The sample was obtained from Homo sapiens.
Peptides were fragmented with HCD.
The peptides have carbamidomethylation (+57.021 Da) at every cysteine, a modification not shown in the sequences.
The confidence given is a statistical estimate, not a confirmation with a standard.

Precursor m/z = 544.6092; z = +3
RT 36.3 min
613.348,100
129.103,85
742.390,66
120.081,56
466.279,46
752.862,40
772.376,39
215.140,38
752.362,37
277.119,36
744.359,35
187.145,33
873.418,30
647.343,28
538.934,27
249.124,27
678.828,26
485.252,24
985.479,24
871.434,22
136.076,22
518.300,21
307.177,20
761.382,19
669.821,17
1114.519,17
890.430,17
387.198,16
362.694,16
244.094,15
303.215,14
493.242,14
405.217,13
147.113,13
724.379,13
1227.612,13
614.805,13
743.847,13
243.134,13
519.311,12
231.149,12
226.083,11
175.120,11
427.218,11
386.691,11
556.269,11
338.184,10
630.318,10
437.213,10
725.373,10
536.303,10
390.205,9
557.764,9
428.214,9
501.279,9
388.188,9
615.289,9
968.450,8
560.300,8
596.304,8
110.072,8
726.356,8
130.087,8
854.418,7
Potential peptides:
1. KFELENEEFYRK (0.99)
Modified residues: none | Formula: C75H110N18O23 | Error: +4.1 ppm | Protein: Carbohydrate sulfotransferase 12 (CHST12, Q9NRB3) | Protein positions: 258-269 | Residues whose order the peaks leave open: none
Peak annotations:
F immonium	120.081
y1-18	129.103
y1-17	130.087
Y immonium	136.076
y1	147.113
internal EL-28	215.140
internal EN-18	226.083
internal EL	243.134
internal EN	244.094
internal FE-28	249.124
internal FE	277.119
y2	303.215
y4^2	307.177
y5-18^2	362.694
b3-17	388.188
internal FEL	390.205
b3	405.217
y6-18^2	427.218
y3	466.279
y7^2	493.242
b4	518.300
precursor-17^3	538.934
y8^2	557.764
y4	613.348
b5-17	630.318
b5	647.343
y10-18^2	669.821
y10^2	678.828
y5-18	724.379
y5	742.390
y11-17^2	743.847
b6-17	744.359
y11^2	752.362
y11^2+i	752.862
b6	761.382
y6	871.434
b7	890.430
y7-17	968.450
y7	985.479
y8	1114.519
y9	1227.612